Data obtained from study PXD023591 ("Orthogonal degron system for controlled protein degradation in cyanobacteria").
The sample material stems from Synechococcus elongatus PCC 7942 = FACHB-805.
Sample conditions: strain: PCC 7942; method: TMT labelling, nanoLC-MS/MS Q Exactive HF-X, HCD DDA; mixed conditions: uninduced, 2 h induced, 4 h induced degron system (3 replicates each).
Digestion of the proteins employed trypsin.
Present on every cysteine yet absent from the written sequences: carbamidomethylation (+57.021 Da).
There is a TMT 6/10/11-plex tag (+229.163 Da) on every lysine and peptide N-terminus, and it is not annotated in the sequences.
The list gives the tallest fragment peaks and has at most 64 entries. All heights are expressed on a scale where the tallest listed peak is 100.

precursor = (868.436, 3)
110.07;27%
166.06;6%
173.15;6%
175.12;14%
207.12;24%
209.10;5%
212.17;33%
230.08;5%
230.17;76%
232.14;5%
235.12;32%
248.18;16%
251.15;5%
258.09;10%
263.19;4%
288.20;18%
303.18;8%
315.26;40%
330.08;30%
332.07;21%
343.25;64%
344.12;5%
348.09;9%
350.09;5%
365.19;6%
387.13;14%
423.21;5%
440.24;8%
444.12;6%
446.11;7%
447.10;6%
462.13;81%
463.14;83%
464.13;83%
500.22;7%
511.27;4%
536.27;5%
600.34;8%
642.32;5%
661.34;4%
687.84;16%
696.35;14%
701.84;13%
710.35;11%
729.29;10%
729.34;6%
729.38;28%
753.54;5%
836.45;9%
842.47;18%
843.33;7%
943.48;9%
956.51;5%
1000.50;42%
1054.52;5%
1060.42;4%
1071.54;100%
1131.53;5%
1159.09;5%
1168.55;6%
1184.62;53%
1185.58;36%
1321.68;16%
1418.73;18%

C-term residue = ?
That is arginine (R).

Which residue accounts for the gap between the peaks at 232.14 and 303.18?
The gap amounts to 71.04; the matching residue is alanine (A) at residue mass 71.04.

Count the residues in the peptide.
It contains 22 residues.

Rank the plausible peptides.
{"IPCEINDNPHLAGTLSMAHAGR": "confident"}

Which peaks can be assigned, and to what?
  110.07 immonium H
  175.12 y1
  207.12 internal-PH-CO
  209.10 internal-AH
  230.08 internal-ND
  230.17 whole tag
  232.14 y2
  235.12 internal-PH
  251.15 internal-HL
  258.09 internal-PC
  303.18 y3
  315.26 a1
  343.25 b1
  344.12 internal-NDN
  387.13 internal-PCE
  423.21 y4-NH3
  440.24 y4
  500.22 internal-PCEI
  511.27 y5
  536.27 y11++
  600.34 b3
  642.32 y6
  661.34 y13++
  701.84 b10-NH3++
  710.35 b10++
  729.29 internal-PCEIND
  729.34 y7
  729.38 b4
  842.47 b5
  943.48 y9
  956.51 b6
  1000.50 y10
  1071.54 b7
  1168.55 b8-NH3
  1184.62 y12
  1185.58 b8
  1321.68 y13
  1418.73 y14

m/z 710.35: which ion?
You are looking at b10++ at m/z 710.35, which corresponds to the first 10 residues (IPCEINDNPH), charge 2+.